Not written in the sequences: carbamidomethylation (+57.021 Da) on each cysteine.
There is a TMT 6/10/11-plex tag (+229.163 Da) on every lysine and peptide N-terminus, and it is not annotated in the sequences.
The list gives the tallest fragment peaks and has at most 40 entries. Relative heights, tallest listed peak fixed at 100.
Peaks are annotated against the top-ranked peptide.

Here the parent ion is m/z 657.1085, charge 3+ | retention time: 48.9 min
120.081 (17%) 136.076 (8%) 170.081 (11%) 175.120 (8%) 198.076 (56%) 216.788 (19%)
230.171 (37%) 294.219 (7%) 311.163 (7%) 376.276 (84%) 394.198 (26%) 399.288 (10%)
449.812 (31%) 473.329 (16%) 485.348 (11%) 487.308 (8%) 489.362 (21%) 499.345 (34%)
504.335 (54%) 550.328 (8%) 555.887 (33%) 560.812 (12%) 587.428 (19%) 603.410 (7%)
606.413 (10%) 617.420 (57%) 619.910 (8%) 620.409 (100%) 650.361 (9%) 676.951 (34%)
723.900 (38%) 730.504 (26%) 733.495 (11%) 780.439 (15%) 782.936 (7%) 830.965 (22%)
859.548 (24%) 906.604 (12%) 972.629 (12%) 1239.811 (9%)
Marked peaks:
- 376.276: y1
- 504.335: y2
- 617.420: y3
- 730.504: y4
- 859.548: y5
- 972.629: y6
- 587.428: b1
- 294.219: b1(2+)
- 399.288: b3(2+)
- 449.812: b4(2+)
- 499.345: b5(2+)
- 555.887: b6(2+)
- 1239.811: b7
- 620.409: b7(2+)
- 676.951: b8(2+)
- 733.495: b9(2+)
- 487.308: y2-NH3
- 230.171: whole tag
Candidate: KPITVLEILQK
Reliability: 99%
Theoretical neutral mass: 1968.2956 Da
Share of listed intensity explained: 63%
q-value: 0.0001
Protein match: Reversion-inducing-cysteine-rich protein with kazal motifs (Reck, A0A8I5ZRL0)
Protein positions: 878-888
Order not fixed by the main ion series: P2-I3

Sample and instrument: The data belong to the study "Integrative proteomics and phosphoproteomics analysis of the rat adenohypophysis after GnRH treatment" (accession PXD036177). This one is from Rattus norvegicus. Conditions of this sample: material: adenohypophysis; multiplexed conditions: negative control and GnRH (gonadorelin) treated. Proteolysis: trypsin. Spectra were acquired by HCD fragmentation; the instrument was Q Exactive HF.